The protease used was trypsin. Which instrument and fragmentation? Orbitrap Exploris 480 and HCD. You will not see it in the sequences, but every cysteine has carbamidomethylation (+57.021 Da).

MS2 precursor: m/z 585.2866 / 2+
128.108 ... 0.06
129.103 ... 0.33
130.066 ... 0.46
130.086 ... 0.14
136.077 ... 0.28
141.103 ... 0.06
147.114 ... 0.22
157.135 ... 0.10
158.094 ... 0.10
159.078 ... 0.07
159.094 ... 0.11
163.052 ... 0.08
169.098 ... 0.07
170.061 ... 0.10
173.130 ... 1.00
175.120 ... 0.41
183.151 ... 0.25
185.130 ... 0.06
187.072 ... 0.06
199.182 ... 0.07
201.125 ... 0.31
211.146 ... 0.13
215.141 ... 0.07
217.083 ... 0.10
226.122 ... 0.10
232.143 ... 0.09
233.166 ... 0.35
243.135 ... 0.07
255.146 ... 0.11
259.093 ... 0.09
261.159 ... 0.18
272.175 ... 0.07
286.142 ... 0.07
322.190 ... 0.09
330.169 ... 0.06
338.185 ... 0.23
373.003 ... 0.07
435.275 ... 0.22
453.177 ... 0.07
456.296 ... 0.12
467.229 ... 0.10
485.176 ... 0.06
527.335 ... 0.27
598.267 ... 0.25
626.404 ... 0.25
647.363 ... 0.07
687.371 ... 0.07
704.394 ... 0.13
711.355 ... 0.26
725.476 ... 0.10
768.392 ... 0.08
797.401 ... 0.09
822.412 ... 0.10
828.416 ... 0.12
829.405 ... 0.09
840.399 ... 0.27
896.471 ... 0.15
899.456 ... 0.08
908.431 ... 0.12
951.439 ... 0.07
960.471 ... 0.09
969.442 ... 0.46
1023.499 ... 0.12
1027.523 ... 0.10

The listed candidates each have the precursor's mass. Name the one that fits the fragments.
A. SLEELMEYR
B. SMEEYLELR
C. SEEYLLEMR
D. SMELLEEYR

Answer: A, SLEELMEYR.

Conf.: fairly high
Ion assignments: 175.120 y1+, 338.185 y2+, 467.229 y3+, 598.267 y4+, 711.355 y5+, 840.399 y6+, 969.442 y7+, 201.125 b2+, 330.169 b3+, 158.094 y1-NH3+, 951.439 y7-H2O+, 173.130 a2+, 136.077 immonium Y